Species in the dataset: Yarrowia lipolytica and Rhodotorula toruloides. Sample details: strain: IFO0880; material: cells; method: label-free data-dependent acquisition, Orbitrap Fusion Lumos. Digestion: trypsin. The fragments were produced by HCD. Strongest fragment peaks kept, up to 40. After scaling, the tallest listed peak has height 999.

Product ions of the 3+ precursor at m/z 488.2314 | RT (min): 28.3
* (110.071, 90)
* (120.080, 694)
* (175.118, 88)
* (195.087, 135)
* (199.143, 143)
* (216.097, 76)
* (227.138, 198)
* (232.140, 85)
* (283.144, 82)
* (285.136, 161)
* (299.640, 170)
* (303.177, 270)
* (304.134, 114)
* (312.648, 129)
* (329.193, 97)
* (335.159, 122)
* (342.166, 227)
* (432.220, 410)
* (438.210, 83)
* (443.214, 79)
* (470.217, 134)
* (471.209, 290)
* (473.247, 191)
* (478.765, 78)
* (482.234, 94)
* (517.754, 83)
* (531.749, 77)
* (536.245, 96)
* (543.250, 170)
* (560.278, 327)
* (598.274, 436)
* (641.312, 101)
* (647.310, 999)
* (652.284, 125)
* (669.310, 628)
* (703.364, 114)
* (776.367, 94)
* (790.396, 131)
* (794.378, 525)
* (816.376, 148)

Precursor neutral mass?
The expression (m/z − 1.00728) × 3 evaluates to 1461.672 Da.

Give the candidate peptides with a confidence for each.
FHANQAFSQEAGR, probability 0.99

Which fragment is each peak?
y1 (175.118) | y2 (232.140) | y3 (303.177) | y4 (432.220) | y5 (560.278) | y6 (647.310) | y7 (794.378) | b2 (285.136) | b4 (470.217) | b5 (598.274) | b5++ (299.640) | b6 (669.310) | b6++ (335.159) | b7 (816.376) | y5-NH3 (543.250) | y7-H2O (776.367) | b6-NH3 (652.284) | a6 (641.312) | p-H2O+++ (482.234) | int. SQ (216.097) | Imm-H (110.071) | Imm-F (120.080)

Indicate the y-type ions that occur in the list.
y1, y2, y3, y4, y5, y6 and y7.

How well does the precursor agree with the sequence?
By calculation the m/z is 488.2323, which means an error of -1.7 ppm.

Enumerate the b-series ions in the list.
b2, b4, b5, b6 and b7.